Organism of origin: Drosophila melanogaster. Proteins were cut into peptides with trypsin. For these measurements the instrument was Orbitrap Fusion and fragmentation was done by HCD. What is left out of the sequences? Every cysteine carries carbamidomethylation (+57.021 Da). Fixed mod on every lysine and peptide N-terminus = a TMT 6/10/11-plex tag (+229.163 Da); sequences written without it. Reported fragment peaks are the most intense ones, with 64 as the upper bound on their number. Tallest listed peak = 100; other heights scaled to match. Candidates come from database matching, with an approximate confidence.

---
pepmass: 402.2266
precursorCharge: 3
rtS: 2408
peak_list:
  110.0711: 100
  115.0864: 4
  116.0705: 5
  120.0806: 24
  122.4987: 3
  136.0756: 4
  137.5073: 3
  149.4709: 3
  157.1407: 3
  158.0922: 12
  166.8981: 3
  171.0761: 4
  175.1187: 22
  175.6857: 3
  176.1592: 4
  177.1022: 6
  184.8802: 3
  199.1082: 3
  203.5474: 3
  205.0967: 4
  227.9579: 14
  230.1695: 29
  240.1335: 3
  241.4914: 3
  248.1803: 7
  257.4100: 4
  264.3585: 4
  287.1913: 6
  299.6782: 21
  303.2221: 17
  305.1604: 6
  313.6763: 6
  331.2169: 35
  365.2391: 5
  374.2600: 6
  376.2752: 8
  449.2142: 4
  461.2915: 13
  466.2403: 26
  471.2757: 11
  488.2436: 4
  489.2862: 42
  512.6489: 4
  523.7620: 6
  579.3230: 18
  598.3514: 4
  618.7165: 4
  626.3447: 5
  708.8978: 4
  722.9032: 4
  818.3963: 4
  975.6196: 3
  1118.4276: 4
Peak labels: 110.0711 is imm(H) | 120.0806 is imm(F) | 158.0922 is y1-NH3 | 175.1187 is y1 | 177.1022 is int. GF-CO | 205.0967 is int. GF | 230.1695 is intact tag | 303.2221 is a1 | 305.1604 is y2-NH3 | 313.6763 is b4++ | 331.2169 is b1 | 374.2600 is a2 | 449.2142 is y4-NH3 | 461.2915 is a3 | 466.2403 is y4 | 471.2757 is b3-H2O | 489.2862 is b3 | 579.3230 is y5 | 598.3514 is a4 | 626.3447 is b4
Call: TASHLSGFR
Conf.: high
Modifications: only the fixed ones; Monoisotopic mass: 1203.6563 Da; Precursor mass error: +1.4 ppm; Matched intensity: 71%; Backbone bonds with an ion: 5 of 8; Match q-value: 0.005; From protein: Leucine-rich PPR motif-containing protein, mitochondrial (bsf, Q9VJ86); Stretches of unproven order: A2-S3, S6-F8